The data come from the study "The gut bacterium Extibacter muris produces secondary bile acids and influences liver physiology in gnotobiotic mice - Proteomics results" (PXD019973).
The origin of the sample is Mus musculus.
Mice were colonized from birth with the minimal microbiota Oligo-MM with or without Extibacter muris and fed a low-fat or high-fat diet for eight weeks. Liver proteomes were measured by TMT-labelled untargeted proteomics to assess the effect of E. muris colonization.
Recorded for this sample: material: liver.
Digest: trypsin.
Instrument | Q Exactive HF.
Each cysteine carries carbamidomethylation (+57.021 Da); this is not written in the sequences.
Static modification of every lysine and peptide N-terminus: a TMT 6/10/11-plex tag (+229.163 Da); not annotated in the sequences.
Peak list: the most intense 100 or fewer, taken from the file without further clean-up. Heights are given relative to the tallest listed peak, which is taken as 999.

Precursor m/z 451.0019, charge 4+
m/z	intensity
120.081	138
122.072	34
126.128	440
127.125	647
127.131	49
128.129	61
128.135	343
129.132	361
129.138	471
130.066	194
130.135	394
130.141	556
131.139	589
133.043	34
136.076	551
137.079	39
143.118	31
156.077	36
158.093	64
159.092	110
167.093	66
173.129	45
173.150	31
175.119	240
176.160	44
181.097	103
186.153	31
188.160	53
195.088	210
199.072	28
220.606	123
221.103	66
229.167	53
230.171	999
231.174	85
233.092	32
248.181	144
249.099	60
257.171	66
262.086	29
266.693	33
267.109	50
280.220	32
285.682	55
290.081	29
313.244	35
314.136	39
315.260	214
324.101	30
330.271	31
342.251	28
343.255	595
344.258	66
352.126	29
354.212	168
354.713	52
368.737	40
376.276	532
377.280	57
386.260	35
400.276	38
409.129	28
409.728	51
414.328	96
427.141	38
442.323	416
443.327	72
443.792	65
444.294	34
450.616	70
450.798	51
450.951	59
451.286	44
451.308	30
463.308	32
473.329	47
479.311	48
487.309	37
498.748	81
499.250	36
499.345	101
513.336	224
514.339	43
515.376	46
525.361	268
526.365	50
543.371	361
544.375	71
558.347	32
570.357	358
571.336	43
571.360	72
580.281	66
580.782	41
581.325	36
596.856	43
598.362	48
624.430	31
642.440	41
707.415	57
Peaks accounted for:
376.276: y1
513.336: y2
257.171: y2++
570.357: y3
285.682: y3++
707.415: y4
354.212: y4++
498.748: y6++
580.281: y7++
343.255: b1
442.323: b2
543.371: b3
642.440: b4
409.728: y5-H2O++
525.361: b3-H2O
624.430: b4-H2O
315.260: a1
414.328: a2
515.376: a3
167.093: int(HG-CO)
195.088: int(HG)
249.099: int(EH-H2O)
262.086: int(CE-CO)
267.109: int(EH)
290.081: int(CE)
324.101: int(YC)
409.129: int(CEH-H2O)
427.141: int(CEH)
133.043: immonium C(cam)
136.076: immonium Y
230.171: whole tag
126.128: tag reporter
127.125: tag reporter
127.131: tag reporter
128.129: tag reporter
128.135: tag reporter
129.132: tag reporter
129.138: tag reporter
130.135: tag reporter
130.141: tag reporter
131.139: tag reporter
137.079: immonium Y isotope
231.174: whole tag isotope
344.258: b1 isotope
354.713: y4++ isotope
377.280: y1 isotope
443.327: b2 isotope
499.250: y6++ isotope
514.339: y2 isotope
526.365: b3-H2O isotope
544.375: b3 isotope
571.360: y3 isotope
580.782: y7++ isotope
Rank 1: LVTVYCEHGHK (confidence 99%)
Molecular formula: C75[13C]8H131N19[15N]2O21S
Theoretical neutral mass: 1799.9758 Da
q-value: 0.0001
Protein match: 2-oxoadipate dehydrogenase complex component E1 (Dhtkd1, A2ATU0)
Residues: 60-70
Species: Mus musculus